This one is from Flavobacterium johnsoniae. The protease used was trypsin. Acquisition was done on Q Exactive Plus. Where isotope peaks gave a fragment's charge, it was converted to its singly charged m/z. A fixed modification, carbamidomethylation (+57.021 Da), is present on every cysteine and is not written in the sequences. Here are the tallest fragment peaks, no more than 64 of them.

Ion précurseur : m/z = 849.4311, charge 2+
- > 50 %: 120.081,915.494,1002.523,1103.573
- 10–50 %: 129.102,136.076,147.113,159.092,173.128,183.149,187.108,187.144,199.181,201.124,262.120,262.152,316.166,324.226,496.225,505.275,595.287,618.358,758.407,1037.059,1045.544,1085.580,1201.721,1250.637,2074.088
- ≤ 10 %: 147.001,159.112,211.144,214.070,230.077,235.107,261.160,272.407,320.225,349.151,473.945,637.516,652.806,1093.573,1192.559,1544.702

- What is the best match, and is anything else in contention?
  VSFNFTSPEALTAWK (very strong)

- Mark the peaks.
  120.081 → immonium F
129.102 → y(1)-H2O
147.113 → y(1)
159.092 → immonium W
159.112 → a(2)
187.108 → b(2)
235.107 → internal SF
262.120 → internal FN
316.166 → b(3)-H2O
349.151 → internal SFN
505.275 → y(4)
595.287 → b(5)
618.358 → y(5)
915.494 → y(8)
1002.523 → y(9)
1103.573 → y(10)
1250.637 → y(11)

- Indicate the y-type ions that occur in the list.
  y1, y4, y5, y8, y9, y10 and y11.

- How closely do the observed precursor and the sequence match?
  That is an error of +0.9 ppm, since the calculated m/z is 849.4303.

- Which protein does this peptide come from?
  Alpha-2-macroglobulin family protein (SAMN05444388_103406, A0A1M5LCA2), residues 1329 to 1343.

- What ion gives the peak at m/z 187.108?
  The ion b(2) accounts for m/z 187.108: the first 2 residues (VS), charge 1+.